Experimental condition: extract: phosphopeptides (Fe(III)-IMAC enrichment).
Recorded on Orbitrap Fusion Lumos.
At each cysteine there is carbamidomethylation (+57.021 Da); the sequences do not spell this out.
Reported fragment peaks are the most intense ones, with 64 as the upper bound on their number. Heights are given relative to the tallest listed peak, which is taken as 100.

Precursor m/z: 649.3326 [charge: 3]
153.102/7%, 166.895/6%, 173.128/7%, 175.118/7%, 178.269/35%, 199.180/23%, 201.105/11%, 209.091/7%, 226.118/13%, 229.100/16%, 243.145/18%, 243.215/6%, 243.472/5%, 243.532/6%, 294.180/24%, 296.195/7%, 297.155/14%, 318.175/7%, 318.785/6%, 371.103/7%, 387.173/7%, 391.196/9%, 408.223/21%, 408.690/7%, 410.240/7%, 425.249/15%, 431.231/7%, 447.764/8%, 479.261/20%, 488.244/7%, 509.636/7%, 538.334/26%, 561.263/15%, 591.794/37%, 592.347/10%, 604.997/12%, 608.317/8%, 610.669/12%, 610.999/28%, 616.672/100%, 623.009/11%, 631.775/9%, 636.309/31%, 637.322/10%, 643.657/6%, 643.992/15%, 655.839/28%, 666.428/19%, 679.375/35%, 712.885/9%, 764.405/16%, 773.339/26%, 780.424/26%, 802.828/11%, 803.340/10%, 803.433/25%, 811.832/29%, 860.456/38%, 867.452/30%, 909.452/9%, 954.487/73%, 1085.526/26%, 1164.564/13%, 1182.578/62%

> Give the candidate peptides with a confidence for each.
KNS[Phospho]LIKPMSSTSLANFK [high]

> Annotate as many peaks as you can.
616.67 p-H3PO4+++, 954.49 y9+, 1182.58 y11+, 860.46 y16-H3PO4++, 591.79 y11++, 679.38 y6+, 636.31 b5+, 867.45 y8+, 655.84 y12++, 538.33 b5-H3PO4+, 780.42 y7+, 1085.53 y10+, 803.43 y15-H3PO4++, 294.18 y2+, 408.22 y3+, 479.26 y4+, 666.43 b6-H3PO4+, 243.15 b2+, 764.41 b6+, 229.10 int. PM, 425.25 b4-H3PO4+, 226.12 b2-NH3+, 1164.56 y11-H2O+, 201.11 int. PM-CO, 592.35 y5+, 637.32 b5+ 13C, 391.20 y3-NH3+, 909.45 y16++, 608.32 a5+, 447.76 b8-H3PO4++, 431.23 b7++, 488.24 b8-NH3++, 643.66 p-NH3+++

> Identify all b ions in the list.
b2, b5, b6 and b7.

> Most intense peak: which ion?
Ion: p-H3PO4+++. m/z: 616.672. Corresponds to the whole peptide after loss of phosphoric acid.